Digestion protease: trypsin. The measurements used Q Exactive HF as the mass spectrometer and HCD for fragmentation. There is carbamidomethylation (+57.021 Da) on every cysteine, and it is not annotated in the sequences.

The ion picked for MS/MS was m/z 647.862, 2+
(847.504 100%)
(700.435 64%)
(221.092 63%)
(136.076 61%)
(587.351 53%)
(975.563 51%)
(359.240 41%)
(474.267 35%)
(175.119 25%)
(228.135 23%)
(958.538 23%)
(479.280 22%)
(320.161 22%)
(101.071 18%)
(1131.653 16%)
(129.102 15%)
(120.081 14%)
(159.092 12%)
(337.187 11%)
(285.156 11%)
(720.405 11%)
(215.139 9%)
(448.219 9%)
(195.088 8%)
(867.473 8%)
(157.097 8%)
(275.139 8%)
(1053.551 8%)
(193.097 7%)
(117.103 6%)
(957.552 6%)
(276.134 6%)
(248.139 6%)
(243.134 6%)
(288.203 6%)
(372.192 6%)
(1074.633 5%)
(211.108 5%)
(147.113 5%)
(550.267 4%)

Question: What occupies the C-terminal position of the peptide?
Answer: R = arginine.

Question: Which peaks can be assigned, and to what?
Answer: 175.12: y1; 288.20: y2; 359.24: y3; 474.27: y4; 587.35: y5; 700.44: y6; 847.50: y7; 975.56: y8; 1074.63: y9; 1131.65: y10; 221.09: b2; 320.16: b3; 448.22: b4; 957.55: y8-18; 958.54: y8-17; 479.28: y8-18^2; 193.10: a2; 129.10: GV-28 internal; 157.10: GV internal; 228.14: VQ internal; 248.14: QF-28 internal; 276.13: QF internal; 285.16: GVQ internal; 101.07: Imm-Q; 120.08: Imm-F; 136.08: Imm-Y

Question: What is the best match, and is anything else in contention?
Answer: YGVQFLLDALR - 99%

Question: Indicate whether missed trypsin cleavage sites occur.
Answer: Missed cleavages: none.

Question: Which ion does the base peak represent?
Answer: Identity of m/z 847.504: y7 - the last 7 residues (FLLDALR), charge 1+.

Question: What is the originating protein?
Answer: Neurobeachin-like protein 2 (Nbeal2, Q6ZQA0), residues 1059 to 1069.